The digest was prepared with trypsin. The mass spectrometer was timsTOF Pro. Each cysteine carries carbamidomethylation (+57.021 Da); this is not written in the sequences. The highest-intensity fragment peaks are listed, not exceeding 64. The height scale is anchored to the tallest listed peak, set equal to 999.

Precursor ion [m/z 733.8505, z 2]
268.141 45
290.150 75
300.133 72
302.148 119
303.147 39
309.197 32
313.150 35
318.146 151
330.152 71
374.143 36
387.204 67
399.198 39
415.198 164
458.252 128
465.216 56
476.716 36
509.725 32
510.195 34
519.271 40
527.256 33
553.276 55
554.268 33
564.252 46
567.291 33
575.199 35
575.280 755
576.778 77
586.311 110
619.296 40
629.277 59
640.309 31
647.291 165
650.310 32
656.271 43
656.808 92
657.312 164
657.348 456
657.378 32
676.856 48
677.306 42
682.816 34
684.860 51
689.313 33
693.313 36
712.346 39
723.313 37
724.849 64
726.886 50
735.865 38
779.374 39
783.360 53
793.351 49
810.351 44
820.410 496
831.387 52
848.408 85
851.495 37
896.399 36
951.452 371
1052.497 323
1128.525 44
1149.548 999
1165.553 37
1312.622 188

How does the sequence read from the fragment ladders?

A neutral mass of 1465.686 Da follows from the precursor at m/z 733.8505 with charge 2+.

y series from the C-terminal end, starting value H2O + H+ (19.018):
y2 302.148: +283.130 = tentatively P + W, order unknown
y3 458.252: +156.104 = R
y4 586.311: +128.059 = Q
y5 657.348: +71.037 = A
y6 820.410: +163.062 = Y
y7 951.452: +131.042 = M
y8 1052.497: +101.045 = T
y9 1149.548: +97.051 = P
y10 1312.622: +163.074 = Y
Going from the last y ion to the whole peptide (MH+): 154.07 = tentatively G + P, order unknown

b-ion series, N-terminus onward, starting at 1.007 (a proton):
b 318.146: +317.139 = tentatively M + W, order unknown
b 415.198: +97.052 = P
b 647.291: +232.093 = tentatively M + T, order unknown
b 810.351: +163.060 = Y
b 1165.553: +355.202 = an open gap
From the final b ion to the whole peptide (MH+ minus water): 283.13 = tentatively P + W, order unknown

The steps fix (154.07 Da)YPTMYAQR(283.130 Da), where a mass stands for residues that they leave open.

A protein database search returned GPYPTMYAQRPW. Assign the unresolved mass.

Gap 154.07 -> GP (154.074)
Gap 283.130 -> PW (283.132)
Total: 1465.681 Da calculated, 1465.686 Da from the precursor.

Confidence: very strong
Assigned peaks:
y2 302.148
y3 458.252
y4 586.311
y5 657.348
y6 820.410
y7 951.452
y8 1052.497
y9 1149.548
y9²⁺ 575.280
y10 1312.622
y10²⁺ 656.808
b3 318.146
b4 415.198
b6 647.291
b7 810.351
b10 1165.553
b3-H2O 300.133
b6-H2O 629.277
a3 290.150
a4 387.204
a6 619.296
precursor-H2O²⁺ 724.849
internal YAQR 519.271
internal PTMYA 564.252